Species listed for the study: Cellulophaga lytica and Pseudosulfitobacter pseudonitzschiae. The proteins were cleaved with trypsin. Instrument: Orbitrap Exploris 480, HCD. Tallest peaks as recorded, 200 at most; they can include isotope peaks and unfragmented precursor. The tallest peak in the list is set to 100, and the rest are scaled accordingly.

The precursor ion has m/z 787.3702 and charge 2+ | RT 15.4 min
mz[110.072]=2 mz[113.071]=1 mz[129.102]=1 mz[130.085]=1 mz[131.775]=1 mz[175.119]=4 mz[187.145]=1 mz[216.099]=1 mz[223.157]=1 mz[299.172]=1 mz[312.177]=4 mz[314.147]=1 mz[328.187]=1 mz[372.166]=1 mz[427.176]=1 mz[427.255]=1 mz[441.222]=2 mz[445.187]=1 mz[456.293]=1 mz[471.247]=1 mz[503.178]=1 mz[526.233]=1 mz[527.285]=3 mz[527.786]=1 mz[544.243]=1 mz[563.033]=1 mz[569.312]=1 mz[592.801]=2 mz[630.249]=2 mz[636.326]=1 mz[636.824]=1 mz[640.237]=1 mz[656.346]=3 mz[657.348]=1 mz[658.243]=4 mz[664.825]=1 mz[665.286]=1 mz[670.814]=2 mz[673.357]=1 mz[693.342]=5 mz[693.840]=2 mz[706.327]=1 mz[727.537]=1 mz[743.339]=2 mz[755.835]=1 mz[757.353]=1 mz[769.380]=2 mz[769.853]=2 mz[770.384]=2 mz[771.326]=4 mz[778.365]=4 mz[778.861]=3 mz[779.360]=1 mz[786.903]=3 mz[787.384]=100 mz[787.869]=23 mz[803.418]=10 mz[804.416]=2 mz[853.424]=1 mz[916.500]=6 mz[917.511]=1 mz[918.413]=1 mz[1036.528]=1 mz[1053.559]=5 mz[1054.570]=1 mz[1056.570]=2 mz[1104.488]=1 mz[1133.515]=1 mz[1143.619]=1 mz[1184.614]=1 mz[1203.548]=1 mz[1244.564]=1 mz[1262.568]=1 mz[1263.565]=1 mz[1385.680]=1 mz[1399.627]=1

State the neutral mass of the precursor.
That works out to 1572.726 Da: (m/z − 1.00728) × 2.

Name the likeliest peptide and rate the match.
GMGGSMHIFSKEHR
Assignment confidence: almost certain, 99%

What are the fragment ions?
immonium H	110.072
y1	175.119
y2	312.177
y3	441.222
b6-18	503.178
y8^2+	527.285
y8^2+ 13C	527.786
y4	569.312
y9^2+	592.801
a7	630.249
y10^2+	636.326
y10^2+ 13C	636.824
b7-18	640.237
y5	656.346
y5 13C	657.348
b7	658.243
y11^2+	664.825
y12^2+	693.342
y12^2+ 13C	693.840
b8	771.326
precursor-18^2+	778.365
precursor-18^2+ 13C	778.861
precursor-18^2+ 13C2	779.360
y6	803.418
y6 13C	804.416
y7	916.500
y7 13C	917.511
b9	918.413
y8-17	1036.528
y8	1053.559
y8 13C	1054.570
b11	1133.515
y9	1184.614
b12-18	1244.564
b12	1262.568
b12 13C	1263.565
y12	1385.680
b13	1399.627

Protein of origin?
Pyruvate dehydrogenase E1 component subunit alpha (pdhA, F0REB7, Cellulophaga lytica), residues 97 to 110.

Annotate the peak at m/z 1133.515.
Identity of m/z 1133.515: b11 - the first 11 residues (GMGGSMHIFSK), charge 1+.